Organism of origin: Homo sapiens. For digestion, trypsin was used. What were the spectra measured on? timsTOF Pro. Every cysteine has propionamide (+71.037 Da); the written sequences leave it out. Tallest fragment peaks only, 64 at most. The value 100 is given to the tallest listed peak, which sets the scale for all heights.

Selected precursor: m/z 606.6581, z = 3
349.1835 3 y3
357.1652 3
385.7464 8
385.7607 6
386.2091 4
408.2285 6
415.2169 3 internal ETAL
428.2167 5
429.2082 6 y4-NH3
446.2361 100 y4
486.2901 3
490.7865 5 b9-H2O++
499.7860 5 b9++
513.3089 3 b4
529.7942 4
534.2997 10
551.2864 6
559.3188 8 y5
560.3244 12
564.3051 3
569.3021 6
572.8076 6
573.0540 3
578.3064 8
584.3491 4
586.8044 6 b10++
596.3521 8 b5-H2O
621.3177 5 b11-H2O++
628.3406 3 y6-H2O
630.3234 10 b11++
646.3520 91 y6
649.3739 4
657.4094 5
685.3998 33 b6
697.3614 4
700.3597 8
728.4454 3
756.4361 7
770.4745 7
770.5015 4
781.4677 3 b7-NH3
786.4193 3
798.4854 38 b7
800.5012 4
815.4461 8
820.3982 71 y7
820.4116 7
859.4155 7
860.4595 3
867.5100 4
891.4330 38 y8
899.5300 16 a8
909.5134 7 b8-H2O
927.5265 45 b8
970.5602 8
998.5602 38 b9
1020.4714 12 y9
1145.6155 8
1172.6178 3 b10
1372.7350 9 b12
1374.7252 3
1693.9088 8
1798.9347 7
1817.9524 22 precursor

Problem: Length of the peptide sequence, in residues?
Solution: Residue count: 16.

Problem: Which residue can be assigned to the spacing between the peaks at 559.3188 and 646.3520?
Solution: Observed difference: 87.0332. Matching residue: serine (S). Residue mass: 87.0320.

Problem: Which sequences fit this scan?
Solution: KRVETALEACSLPSSR
Confidence: 0.99
Other candidates: n/a

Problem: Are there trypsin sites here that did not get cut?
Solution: Yes: after K1 and R2 (2 in all).

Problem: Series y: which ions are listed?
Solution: y3, y4, y5, y6, y7, y8 and y9.

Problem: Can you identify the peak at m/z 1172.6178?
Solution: The peak at m/z 1172.6178 comes from b10, that is, the first 10 residues (KRVETALEAC), charge 1+.